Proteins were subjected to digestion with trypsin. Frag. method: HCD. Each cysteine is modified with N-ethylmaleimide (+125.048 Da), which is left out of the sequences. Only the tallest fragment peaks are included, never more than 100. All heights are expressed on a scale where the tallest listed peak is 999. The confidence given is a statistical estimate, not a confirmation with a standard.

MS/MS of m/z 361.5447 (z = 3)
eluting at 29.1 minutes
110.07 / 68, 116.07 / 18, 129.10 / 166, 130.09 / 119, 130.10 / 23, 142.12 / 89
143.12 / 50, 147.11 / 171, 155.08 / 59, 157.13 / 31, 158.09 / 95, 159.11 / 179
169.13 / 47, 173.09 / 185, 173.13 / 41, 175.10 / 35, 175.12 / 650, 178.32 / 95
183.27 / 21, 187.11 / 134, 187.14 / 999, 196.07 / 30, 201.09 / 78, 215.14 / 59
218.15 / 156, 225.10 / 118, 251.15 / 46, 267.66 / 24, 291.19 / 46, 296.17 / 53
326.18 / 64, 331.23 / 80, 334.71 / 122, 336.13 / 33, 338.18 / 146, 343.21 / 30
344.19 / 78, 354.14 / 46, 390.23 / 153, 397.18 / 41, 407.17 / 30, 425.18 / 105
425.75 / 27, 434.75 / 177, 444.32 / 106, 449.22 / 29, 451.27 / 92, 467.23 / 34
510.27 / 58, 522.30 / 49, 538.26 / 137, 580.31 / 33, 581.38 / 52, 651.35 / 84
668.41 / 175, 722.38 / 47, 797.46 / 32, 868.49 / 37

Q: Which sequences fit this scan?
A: TIAESHIIAK, 0.99

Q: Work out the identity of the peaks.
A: 147.11 is y1, 218.15 is y2, 331.23 is y3, 444.32 is y4, 581.38 is y5, 291.19 is y5^2, 668.41 is y6, 334.71 is y6^2, 797.46 is y7, 868.49 is y8, 434.75 is y8^2, 215.14 is b2, 129.10 is y1-H2O, 130.09 is y1-NH3, 390.23 is y7-H2O^2, 425.75 is y8-H2O^2, 187.14 is a2, 173.09 is internal AE-CO, 201.09 is internal AE, 225.10 is internal SH, 251.15 is internal HI, 336.13 is internal ESH-H2O, 338.18 is internal SHI, 354.14 is internal ESH, 425.18 is internal AESH, 451.27 is internal SHII, 467.23 is internal ESHI, 110.07 is imm H